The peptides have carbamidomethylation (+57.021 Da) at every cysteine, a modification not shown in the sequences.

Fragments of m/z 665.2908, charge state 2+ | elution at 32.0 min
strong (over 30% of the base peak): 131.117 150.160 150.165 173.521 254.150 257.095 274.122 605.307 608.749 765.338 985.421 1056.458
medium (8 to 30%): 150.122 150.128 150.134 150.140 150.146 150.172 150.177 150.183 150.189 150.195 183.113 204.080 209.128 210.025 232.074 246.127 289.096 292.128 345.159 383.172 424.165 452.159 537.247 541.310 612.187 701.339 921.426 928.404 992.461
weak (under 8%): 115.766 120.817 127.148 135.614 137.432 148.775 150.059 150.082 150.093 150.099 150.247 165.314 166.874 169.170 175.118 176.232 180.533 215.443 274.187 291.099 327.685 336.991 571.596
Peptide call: ICAGYCPSM(ox)VR
Posterior probability: 80%
Could also be: ICAGYCP(ox)SMVR (15%)
The site of the modification is ambiguous.
Source protein: Lutropin/choriogonadotropin subunit beta (LHB, P08751) | Protein positions: 53-63 | Species: Equus caballus | Measured neutral mass: 1328.567 Da
Peak identities under the best match:
  605.307 y5
  274.122 b2
  1056.458 y9
  765.338 y6
  985.421 y8
  608.749 y10++
  992.461 y9-CH4SO
  289.096 int CAG
  345.159 b3
  246.127 a2
  452.159 int CAGY
  928.404 y7
  541.310 y5-CH4SO
  383.172 y6++
  921.426 y8-CH4SO
  232.074 int CA
  701.339 y6-CH4SO
  292.128 int AGY
  204.080 int CA-CO
  274.187 y2
  175.118 y1

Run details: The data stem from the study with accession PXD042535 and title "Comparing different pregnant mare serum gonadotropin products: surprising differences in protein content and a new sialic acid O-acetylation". The sample under study is from Equus caballus. The study compares the protein composition and the site-specific N-glycosylation of four commercial pregnant mare serum gonadotropin (equine chorionic gonadotropin) products by proteomics. Each product is one run, analysed for protein identification and glycopeptides. The protease used was trypsin. The peptides were measured on Q Exactive.